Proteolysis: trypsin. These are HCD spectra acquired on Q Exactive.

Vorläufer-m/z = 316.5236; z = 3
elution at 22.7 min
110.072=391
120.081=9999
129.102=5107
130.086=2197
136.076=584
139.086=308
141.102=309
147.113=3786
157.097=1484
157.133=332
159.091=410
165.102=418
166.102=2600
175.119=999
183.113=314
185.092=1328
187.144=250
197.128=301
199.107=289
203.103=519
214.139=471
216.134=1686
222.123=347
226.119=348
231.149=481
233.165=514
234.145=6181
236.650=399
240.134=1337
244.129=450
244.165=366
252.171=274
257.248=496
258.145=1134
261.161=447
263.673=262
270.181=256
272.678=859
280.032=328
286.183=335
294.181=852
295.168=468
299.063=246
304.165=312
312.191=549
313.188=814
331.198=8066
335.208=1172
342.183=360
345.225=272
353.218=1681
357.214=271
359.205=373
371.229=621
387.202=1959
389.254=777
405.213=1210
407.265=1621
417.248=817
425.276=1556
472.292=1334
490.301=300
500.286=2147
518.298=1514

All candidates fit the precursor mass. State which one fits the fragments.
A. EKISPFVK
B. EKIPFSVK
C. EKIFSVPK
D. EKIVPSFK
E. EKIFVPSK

E (EKIFVPSK). Matched b and y ions stand at 5 for A, 3 for B, 5 for C, 4 for D and 7 for E.

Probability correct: 0.99
Labelled peaks: {"120.081": "immonium F", "129.102": "y1-18", "130.086": "y1-17", "147.113": "y1", "157.097": "y3-18^2", "166.102": "y3^2", "185.092": "internal PS", "197.128": "internal VP", "216.134": "y2-18", "233.165": "internal IF-28", "234.145": "y2", "240.134": "b2-18", "258.145": "b2", "261.161": "internal IF", "313.188": "y3-18", "331.198": "y3", "353.218": "b3-18", "371.229": "b3", "389.254": "internal KIF", "490.301": "a4", "500.286": "b4-18", "518.298": "b4"}